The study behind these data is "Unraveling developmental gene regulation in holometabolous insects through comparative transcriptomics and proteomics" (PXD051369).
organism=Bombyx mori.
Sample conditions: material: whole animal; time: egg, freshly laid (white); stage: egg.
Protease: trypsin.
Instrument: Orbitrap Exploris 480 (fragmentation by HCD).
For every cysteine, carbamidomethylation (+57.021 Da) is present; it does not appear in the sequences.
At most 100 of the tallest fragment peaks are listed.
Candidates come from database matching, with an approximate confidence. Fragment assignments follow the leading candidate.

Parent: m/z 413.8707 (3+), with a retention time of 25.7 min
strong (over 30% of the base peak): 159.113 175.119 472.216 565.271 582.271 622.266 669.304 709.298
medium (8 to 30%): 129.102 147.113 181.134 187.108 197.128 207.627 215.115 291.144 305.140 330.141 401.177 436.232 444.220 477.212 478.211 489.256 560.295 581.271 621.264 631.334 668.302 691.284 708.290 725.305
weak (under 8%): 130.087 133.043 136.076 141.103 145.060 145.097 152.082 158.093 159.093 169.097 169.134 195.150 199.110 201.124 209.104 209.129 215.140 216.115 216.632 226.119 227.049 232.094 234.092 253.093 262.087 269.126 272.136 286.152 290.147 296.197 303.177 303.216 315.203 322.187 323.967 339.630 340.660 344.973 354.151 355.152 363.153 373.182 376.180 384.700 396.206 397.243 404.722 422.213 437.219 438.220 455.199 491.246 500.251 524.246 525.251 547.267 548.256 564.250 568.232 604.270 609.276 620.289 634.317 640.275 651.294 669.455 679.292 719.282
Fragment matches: 175.119 [y1 +R], 303.177 [y2 +Q], 489.256 [y3 +W], 560.295 [y4 +A], 631.334 [y5 +A], 384.700 [y6++ +H], 272.136 [b2 +RD], 401.177 [b3 +E], 472.216 [b4 +A], 609.276 [b5 +H], 305.140 [b5++], 340.660 [b6++ +A], 376.180 [b7++ +A], 158.093 [y1-NH3], 286.152 [y2-NH3], 524.246 [b9-H2O++], 373.182 [a3], 444.220 [a4], 159.093 [imm W]
Best match: RDEAHAAWQR - 0.99
Chemical formula: C52H78N20O16
Calculated monoisotopic mass: 1238.5905 Da
Precursor mass error: -0.2 ppm
Bond coverage: 8 of 9
Measured neutral mass: 1238.590 Da
Residues the ladder does not order: R1-D2